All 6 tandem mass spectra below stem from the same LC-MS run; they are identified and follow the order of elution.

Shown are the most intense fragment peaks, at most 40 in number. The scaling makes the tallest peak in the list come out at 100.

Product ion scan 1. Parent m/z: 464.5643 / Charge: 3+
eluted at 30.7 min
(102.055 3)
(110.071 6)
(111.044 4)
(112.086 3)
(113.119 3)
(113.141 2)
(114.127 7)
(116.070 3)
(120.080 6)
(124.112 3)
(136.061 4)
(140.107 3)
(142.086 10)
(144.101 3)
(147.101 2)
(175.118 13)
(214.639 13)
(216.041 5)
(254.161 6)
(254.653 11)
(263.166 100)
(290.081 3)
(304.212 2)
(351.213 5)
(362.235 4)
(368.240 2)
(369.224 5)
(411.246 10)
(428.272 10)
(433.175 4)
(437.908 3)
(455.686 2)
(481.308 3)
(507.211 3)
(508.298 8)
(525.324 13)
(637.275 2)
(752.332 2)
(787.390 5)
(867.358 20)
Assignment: (tmtpro)-GFY(ph)DPPRR (99%)
Modified residues: a TMTpro tag on the N-terminus and phosphorylation on Y3
Monoisotopic mass: 1390.6719 Da
Bonds covered: 5 of 7
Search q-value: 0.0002
Protein's organism: Homo sapiens
Precursor neutral mass: 1390.671 Da
Assignments: 112.086 -> immonium R-NH3, 120.080 -> immonium F, 175.118 -> y(1), 214.639 -> y(3)^2, 216.041 -> immonium Y(ph), 254.161 -> internal PR, 254.653 -> y(4)-NH3^2, 263.166 -> y(4)^2, 351.213 -> internal PPR, 362.235 -> b(1), 411.246 -> y(3)-NH3, 428.272 -> y(3), 481.308 -> a(2), 507.211 -> y(7)-NH3^2, 508.298 -> y(4)-NH3, 525.324 -> y(4), 752.332 -> b(3), 867.358 -> b(4)

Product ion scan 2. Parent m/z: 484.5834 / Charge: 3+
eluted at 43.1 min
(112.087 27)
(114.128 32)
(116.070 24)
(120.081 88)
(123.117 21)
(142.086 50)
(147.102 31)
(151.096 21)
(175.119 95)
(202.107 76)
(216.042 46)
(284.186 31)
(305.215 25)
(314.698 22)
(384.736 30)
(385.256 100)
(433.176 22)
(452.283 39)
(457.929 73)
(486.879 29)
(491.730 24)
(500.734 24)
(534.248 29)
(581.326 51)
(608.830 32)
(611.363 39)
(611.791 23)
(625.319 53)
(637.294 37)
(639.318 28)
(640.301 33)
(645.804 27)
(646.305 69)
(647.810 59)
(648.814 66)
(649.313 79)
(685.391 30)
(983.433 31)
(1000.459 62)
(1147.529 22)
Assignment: (tmtpro)-FEY(ph)SRPIR (99%)
Modified residues: a TMTpro tag on the N-terminus and phosphorylation on Y3
Monoisotopic mass: 1450.7295 Da
Bonds covered: 5 of 7
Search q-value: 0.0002
Protein's organism: Homo sapiens
Precursor neutral mass: 1450.728 Da
Assignments: 112.087 -> immonium R-NH3, 120.081 -> immonium F, 175.119 -> y(1), 216.042 -> immonium Y(ph), 305.215 -> intact tag, 314.698 -> y(5)^2, 385.256 -> y(3), 452.283 -> b(1), 491.730 -> y(7)-H2O^2, 500.734 -> y(7)^2, 534.248 -> b(5)^2, 581.326 -> b(2), 611.363 -> y(5)-NH3, 639.318 -> b(7)^2, 983.433 -> y(7)-NH3, 1000.459 -> y(7)

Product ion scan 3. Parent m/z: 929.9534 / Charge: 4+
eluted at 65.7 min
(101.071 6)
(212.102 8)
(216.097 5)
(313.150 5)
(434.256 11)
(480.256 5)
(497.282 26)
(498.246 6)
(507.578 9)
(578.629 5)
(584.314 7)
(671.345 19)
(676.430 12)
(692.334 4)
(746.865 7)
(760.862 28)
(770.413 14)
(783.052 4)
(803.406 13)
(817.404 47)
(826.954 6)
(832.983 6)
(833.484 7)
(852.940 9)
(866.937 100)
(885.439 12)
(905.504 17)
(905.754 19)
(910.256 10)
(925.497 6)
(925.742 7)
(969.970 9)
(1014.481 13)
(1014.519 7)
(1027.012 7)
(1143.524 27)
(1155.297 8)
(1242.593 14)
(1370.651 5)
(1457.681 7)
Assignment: (tmtpro)-EPGRPTPTY(ph)HLVPNTSQSQVEEDVSSPPQR (98%)
Modified residues: a TMTpro tag on the N-terminus and phosphorylation on Y9
Monoisotopic mass: 3715.7804 Da
Bonds covered: 15 of 29
Protein's organism: Homo sapiens
Precursor neutral mass: 3715.784 Da
Assignments: 101.071 -> immonium Q, 212.102 -> internal PN, 216.097 -> internal NT, 313.150 -> internal PNT, 434.256 -> b(1), 480.256 -> y(4)-NH3, 497.282 -> y(4), 507.578 -> b(10)^3, 584.314 -> y(5), 671.345 -> y(6), 692.334 -> b(9)^2, 760.862 -> b(10)^2, 770.413 -> y(7), 783.052 -> b(18)^3, 817.404 -> b(11)^2, 866.937 -> b(12)^2, 885.439 -> y(8), 925.497 -> b(6)-NH3, 1014.481 -> y(9), 1143.524 -> y(10), 1242.593 -> y(11), 1370.651 -> y(12), 1457.681 -> y(13)

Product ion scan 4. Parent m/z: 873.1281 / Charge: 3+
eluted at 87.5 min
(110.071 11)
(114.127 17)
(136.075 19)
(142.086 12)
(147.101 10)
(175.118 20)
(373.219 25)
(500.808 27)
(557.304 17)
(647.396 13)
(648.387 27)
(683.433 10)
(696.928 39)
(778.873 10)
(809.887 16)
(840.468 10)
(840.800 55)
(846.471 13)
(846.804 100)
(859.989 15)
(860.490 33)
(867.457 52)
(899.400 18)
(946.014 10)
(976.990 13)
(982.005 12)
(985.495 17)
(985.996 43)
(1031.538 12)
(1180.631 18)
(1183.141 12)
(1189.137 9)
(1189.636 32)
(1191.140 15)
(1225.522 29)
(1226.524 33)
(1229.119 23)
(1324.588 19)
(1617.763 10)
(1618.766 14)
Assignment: (tmtpro)-TLEPVRPPVVPNDY(ph)VPSPTR (90%)
Modified residues: a TMTpro tag on the N-terminus and phosphorylation on Y14
Monoisotopic mass: 2616.3637 Da
Bonds covered: 8 of 19
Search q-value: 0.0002
Protein's organism: Homo sapiens
Precursor neutral mass: 2616.362 Da
Assignments: 136.075 -> immonium Y, 175.118 -> y(1), 373.219 -> y(3), 500.808 -> b(6)^2, 557.304 -> y(5), 647.396 -> b(9)^2, 648.387 -> b(3), 696.928 -> b(10)^2, 840.468 -> prec-H3PO4^3, 859.989 -> b(13)^2, 867.457 -> prec-NH3^3, 899.400 -> y(7), 976.990 -> y(17)-NH3^2, 985.495 -> y(17)^2, 1225.522 -> y(10), 1226.524 -> y(10) M+1, 1324.588 -> y(11), 1617.763 -> y(14), 1618.766 -> y(14) M+1

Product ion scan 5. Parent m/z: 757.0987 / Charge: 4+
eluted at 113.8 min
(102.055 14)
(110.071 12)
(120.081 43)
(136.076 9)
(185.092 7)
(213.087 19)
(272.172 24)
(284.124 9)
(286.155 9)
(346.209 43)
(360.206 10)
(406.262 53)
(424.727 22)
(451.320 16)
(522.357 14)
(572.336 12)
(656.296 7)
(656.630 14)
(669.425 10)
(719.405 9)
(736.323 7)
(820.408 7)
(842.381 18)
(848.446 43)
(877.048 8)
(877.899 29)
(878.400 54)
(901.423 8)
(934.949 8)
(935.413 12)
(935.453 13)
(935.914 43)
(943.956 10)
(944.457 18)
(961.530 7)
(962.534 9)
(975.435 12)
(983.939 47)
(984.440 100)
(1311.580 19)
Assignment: (tmtpro)-TPS(ph)FELPDASERPPTY(ph)C(cam)ELVPR (85%)
Modified residues: a TMTpro tag on the N-terminus, phosphorylation on S3, phosphorylation on Y16 and carbamidomethylation on C17
Monoisotopic mass: 3024.3666 Da
Bonds covered: 7 of 21
Protein's organism: Homo sapiens
Precursor neutral mass: 3024.366 Da
Assignments: 102.055 -> immonium E, 120.081 -> immonium F, 136.076 -> immonium Y, 185.092 -> internal PD-CO, 213.087 -> internal PD, 272.172 -> y(2), 284.124 -> internal PDA, 406.262 -> b(1), 572.336 -> b(3)-H3PO4, 656.296 -> y(10)^2, 719.405 -> b(4)-H3PO4, 842.381 -> y(13)^2, 848.446 -> b(5)-H3PO4, 877.899 -> y(14)^2, 878.400 -> y(14)^2 M+1, 935.413 -> y(15)^2, 961.530 -> b(6)-H3PO4, 975.435 -> y(16)-NH3^2, 983.939 -> y(16)^2, 984.440 -> y(16)^2 M+1, 1311.580 -> y(10)

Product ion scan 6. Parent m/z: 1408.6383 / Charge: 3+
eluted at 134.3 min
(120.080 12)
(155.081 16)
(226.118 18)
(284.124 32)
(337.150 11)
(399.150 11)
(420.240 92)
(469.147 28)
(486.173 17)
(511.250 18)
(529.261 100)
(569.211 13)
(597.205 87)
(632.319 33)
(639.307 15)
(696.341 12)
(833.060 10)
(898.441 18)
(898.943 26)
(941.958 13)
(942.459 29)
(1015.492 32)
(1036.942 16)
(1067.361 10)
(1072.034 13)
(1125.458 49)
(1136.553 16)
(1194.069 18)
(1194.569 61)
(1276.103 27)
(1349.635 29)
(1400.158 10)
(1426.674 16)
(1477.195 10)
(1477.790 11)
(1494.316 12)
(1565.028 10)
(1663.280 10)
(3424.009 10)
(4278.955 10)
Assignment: (tmtpro)-DPDERPTFEYIQSFLEDYFTATEPQY(ph)QPGENL (90%)
Modified residues: a TMTpro tag on the N-terminus and phosphorylation on Y26
Monoisotopic mass: 4222.8897 Da
Bonds covered: 11 of 31
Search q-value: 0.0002
Protein's organism: Homo sapiens
Precursor neutral mass: 4222.893 Da
Assignments: 120.080 -> immonium F, 155.081 -> internal PG, 226.118 -> internal PQ, 284.124 -> internal PGE, 420.240 -> b(1), 469.147 -> internal PQY(ph), 511.250 -> y(5)-H2O, 529.261 -> y(5), 597.205 -> internal PQY(ph)Q, 632.319 -> b(3), 639.307 -> y(6)-H2O, 696.341 -> b(9)^2, 898.441 -> b(12)^2, 898.943 -> b(12)^2 M+1, 941.958 -> b(13)^2, 942.459 -> b(13)^2 M+1, 1015.492 -> b(14)^2, 1072.034 -> b(15)^2, 1125.458 -> y(9), 1136.553 -> b(16)^2, 1194.069 -> b(17)^2, 1426.674 -> b(21)-NH3^2, 1477.195 -> b(22)-NH3^2

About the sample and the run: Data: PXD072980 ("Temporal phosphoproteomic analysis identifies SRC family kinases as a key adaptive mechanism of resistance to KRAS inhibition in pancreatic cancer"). Organism of origin: Homo sapiens. The sample: material: pancreatic cancer cells. Enzyme used for proteolysis: trypsin. Precursors were fragmented using HCD; instrument: Orbitrap Exploris 480.